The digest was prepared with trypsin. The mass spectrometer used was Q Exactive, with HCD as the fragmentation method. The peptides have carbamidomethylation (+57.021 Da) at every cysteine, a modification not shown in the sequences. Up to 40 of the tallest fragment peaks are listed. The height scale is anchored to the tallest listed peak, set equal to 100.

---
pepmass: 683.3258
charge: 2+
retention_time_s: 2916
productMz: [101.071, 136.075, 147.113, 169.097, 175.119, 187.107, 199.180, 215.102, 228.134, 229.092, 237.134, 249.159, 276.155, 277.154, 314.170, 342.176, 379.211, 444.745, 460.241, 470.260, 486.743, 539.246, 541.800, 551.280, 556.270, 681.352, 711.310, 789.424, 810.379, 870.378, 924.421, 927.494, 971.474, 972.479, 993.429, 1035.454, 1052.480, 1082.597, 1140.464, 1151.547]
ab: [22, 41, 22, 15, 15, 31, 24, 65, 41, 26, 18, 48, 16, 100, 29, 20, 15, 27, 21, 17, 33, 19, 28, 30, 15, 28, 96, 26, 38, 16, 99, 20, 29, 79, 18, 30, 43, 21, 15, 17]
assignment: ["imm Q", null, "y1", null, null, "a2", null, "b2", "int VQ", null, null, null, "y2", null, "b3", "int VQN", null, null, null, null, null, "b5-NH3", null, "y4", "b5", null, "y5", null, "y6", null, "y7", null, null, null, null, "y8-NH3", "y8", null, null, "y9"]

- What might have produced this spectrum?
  {"VDVQNVCFQEK": 0.99}

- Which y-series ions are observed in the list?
  y1, y2, y4, y5, y6, y7, y8 and y9.

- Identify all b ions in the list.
  b2, b3 and b5.

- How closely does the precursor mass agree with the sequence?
  Calculation gives m/z 683.3270, hence an error of -1.8 ppm.

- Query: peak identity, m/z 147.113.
  The ion at m/z 147.113 is y1, corresponding to the last residue (K), charge 1+.